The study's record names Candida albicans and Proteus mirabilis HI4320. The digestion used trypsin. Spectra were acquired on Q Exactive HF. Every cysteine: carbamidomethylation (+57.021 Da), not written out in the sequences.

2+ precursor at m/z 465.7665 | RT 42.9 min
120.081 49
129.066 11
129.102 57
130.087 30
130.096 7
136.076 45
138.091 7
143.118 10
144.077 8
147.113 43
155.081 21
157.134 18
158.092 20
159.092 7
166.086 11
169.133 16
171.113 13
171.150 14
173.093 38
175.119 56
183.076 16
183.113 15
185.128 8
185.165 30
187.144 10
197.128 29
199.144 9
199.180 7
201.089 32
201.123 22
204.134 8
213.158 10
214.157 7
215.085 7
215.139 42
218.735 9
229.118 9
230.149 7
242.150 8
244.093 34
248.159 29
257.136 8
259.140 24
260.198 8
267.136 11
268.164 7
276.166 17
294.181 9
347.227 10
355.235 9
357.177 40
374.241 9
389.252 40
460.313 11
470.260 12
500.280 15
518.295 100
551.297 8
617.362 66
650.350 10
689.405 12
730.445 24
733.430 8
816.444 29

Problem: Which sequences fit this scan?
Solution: EALVEITR
Estimated confidence: 99%

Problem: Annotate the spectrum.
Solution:
175.12  y1
276.17  y2
389.25  y3
518.30  y4
617.36  y5
730.45  y6
201.09  b2
158.09  y1-NH3
259.14  y2-NH3
500.28  y4-H2O
183.08  b2-H2O
173.09  a2
Apparently also in the isolation window: IDQLLVTK (2+), giving y1 147.11, b2 229.12, y2 248.16, y3 347.23, b3 357.18, y4 460.31, b4 470.26